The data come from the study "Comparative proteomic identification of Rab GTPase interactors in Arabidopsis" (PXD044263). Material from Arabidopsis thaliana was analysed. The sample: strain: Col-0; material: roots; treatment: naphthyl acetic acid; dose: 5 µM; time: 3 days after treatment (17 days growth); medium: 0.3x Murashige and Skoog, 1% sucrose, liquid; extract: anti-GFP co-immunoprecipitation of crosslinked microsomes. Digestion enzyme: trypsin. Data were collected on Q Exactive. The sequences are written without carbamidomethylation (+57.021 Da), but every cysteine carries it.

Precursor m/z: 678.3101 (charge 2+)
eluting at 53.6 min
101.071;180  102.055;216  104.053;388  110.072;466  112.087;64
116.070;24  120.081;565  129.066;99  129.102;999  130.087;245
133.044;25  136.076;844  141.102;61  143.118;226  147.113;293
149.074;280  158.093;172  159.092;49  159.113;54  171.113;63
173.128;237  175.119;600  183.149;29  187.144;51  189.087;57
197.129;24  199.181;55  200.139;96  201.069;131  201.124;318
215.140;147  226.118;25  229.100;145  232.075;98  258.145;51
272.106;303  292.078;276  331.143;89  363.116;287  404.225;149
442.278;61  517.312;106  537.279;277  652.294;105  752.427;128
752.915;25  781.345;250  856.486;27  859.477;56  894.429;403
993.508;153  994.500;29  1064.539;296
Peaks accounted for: 175.119 y1, 120.081 Imm-F, 894.429 y7, 104.053 Imm-M, 1064.539 y9, 363.116 b3, 537.279 y4, 292.078 b2, 781.345 y6, 102.055 Imm-E, 101.071 Imm-Q, 158.093 y1-NH3, 993.508 y8, 331.143 internal-CAV, 112.087 Imm-R-NH3, 133.044 Imm-C(cam)
First choice: MCAVLEDQFSR (very high, 99%)
Modified residues: only the fixed ones
Molecular formula: C56H90N16O19S2
Precursor error: +3.5 ppm
Matched intensity: 41%
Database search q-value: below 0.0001
Observed mass: 1354.606 Da
Stretches of unproven order: M1-C2, E6-D7, Q8-S10